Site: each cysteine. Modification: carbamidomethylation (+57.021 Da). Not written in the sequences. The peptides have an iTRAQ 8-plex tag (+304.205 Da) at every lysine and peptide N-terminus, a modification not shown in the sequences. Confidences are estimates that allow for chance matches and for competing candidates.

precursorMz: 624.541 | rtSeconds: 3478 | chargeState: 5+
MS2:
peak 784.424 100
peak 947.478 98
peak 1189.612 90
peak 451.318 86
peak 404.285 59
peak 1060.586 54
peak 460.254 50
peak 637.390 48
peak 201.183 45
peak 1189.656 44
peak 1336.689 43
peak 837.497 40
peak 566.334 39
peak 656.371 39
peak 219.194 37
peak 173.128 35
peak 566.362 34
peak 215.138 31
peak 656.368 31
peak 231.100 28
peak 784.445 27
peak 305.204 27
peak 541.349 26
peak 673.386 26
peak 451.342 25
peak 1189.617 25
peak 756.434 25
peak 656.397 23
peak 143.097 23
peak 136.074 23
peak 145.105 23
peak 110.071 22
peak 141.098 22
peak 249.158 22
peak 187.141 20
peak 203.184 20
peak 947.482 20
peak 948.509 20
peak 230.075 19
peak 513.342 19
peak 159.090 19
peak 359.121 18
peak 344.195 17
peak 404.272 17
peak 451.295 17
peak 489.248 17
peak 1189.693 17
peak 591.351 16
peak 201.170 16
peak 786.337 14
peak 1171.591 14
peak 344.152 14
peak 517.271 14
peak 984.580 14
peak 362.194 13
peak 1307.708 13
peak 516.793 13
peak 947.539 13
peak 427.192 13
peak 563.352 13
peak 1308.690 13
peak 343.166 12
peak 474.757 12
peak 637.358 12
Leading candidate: VHDQYLEFITLEDNLFSLADK (99%)
Modified residues: only the fixed ones; Molecular formula: C129[13C]14H220N32[15N]2O43; Theoretical neutral mass: 3117.6484 Da; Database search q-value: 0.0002
Peak identities: 110.071 [immonium H]; 136.074 [immonium Y]; 359.121 [internal-EDN]; 404.285 [b(1)]; 451.318 [y(1)]; 513.342 [a(2)]; 541.349 [b(2)]; 566.334 [y(2)]; 637.390 [y(3)]; 656.368 [b(3)]; 756.434 [a(4)]; 784.424 [b(4)]; 837.497 [y(5)]; 947.482 [b(5)]; 984.580 [y(6)]; 1060.586 [b(6)]; 1171.591 [b(7)-18]; 1189.617 [b(7)]; 1308.690 [y(9)-18]; 1336.689 [b(8)]

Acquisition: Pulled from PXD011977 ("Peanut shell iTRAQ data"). Taxonomy: Arachis hypogaea. Experimental condition: run type: fraction series; material: shell; extract: high-pH reversed-phase peptide fraction; itraq channels: mixed treatment conditions. The peptides come from proteins digested with trypsin. Instrument | TripleTOF 5600.